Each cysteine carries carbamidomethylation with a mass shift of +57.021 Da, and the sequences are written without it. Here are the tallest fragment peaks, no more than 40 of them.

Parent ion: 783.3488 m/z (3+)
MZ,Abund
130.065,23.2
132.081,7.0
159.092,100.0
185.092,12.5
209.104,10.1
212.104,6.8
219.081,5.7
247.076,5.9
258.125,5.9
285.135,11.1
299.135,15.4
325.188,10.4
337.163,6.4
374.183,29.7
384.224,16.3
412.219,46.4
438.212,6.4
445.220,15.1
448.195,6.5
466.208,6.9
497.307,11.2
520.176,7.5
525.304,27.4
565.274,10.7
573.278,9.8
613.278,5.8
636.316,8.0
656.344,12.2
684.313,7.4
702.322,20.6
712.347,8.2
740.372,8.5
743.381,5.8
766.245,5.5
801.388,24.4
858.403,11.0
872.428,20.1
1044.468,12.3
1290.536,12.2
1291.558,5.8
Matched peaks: 374.183 y3 | 445.220 y4 | 573.278 y5 | 702.322 y6 | 801.388 y7 | 872.428 y8 | 185.092 b2 | 299.135 b3 | 412.219 b4 | 525.304 b5 | 656.344 b6 | 743.381 b7 | 858.403 b8 | 1044.468 b10 | 1290.536 b12 | 684.313 y6-H2O | 384.224 a4 | 497.307 a5 | 209.104 internal AH | 212.104 internal PN | 219.081 internal MS | 247.076 internal DM | 258.125 internal WA | 285.135 internal HF | 325.188 internal PNI | 337.163 internal QAH | 466.208 internal EQAH | 159.092 immonium W
Proposed sequence: SPNIIMSDADMDWAVEQAHFA [0.99]
Modified residues: none
Precursor mass error: -0.1 ppm
Matched intensity: 82%
Protein match: Aldehyde dehydrogenase, mitochondrial (ALDH2, P05091)
Measured neutral mass: 2347.025 Da
Order taken from the database: S1-P2, A9-D10, M11-D12, H19-A21

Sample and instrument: Organism: Homo sapiens. Sample conditions: clinical group: histologically normal; time: adult; material: monocytes; extract: basic reversed-phase peptide fractionation; method: basic reversed-phase fractionation, LTQ Orbitrap Elite; fraction: 10. Frag. method: HCD.